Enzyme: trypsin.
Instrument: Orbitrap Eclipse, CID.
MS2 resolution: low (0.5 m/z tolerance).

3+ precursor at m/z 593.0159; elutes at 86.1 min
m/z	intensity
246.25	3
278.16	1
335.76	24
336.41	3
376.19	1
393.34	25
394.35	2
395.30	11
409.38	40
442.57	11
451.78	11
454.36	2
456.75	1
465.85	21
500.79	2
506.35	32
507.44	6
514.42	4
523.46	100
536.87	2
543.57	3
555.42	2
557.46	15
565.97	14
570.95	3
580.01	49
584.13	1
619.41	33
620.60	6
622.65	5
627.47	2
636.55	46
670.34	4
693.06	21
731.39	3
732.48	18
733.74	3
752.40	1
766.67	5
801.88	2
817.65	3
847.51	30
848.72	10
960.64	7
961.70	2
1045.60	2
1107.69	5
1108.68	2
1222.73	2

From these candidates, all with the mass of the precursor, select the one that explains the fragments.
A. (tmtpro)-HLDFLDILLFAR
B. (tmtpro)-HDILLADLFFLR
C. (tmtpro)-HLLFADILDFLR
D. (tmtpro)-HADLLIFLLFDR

A
Matched b and y fragment ions: 24 for A, 6 for B, 6 for C and 3 for D.

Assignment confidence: high, 99%
Fragment matches: y2 (246.25), y3 (393.34), y4 (506.35), y5 (619.41), y6 (732.48), y7 (847.51), y8 (960.64), y9 (1107.69), y10 (1222.73), b2 (555.42), b3 (670.34), b3(2+) (335.76), b4 (817.65), b4(2+) (409.38), b5(2+) (465.85), b6 (1045.60), b6(2+) (523.46), b7(2+) (580.01), b8(2+) (636.55), b9(2+) (693.06), b10(2+) (766.67), b6-H2O(2+) (514.42), b7-H2O(2+) (570.95), b8-H2O(2+) (627.47), y3 iso1 (394.35), y4 iso1 (507.44), y5 iso1 (620.60), y8 iso1 (961.70), y9 iso1 (1108.68)